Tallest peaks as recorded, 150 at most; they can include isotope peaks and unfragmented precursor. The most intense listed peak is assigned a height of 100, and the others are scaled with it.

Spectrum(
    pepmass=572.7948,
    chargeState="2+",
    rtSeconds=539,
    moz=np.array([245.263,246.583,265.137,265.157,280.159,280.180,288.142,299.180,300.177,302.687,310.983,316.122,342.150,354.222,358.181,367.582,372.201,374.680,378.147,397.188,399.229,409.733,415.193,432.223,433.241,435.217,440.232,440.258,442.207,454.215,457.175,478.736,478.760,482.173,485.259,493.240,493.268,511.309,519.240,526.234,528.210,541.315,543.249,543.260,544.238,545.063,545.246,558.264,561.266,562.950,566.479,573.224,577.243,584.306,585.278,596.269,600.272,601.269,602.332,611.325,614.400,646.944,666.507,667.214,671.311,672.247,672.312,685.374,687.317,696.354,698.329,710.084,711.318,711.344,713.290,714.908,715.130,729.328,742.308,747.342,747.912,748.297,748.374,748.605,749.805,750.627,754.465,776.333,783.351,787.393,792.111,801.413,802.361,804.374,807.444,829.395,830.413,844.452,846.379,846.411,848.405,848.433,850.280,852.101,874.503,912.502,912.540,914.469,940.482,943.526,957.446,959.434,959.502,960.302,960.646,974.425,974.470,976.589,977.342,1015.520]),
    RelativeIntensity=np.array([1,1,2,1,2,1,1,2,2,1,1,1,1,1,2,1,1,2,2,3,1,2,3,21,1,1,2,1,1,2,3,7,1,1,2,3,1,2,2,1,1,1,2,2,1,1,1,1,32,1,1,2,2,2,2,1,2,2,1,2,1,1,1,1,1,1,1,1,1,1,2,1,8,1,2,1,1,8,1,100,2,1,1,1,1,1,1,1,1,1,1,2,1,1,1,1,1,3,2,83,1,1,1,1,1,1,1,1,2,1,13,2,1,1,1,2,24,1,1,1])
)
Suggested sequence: GLQVWEGEAR [99%]
Mods: none; Chemical formula: C50H77N15O16; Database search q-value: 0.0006; Order not fixed by the main ion series: G1-L2, G7-R10
Assignments:
  415.193 y4-NH3
  432.223 y4
  478.736 y8-H2O^2+
  543.249 y5-H2O
  543.260 internal QVWE
  544.238 y5-NH3
  561.266 y5
  729.328 y6-H2O
  747.342 y6
  846.411 y7
  957.446 y8-NH3
  974.470 y8

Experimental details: Cleaved with trypsin.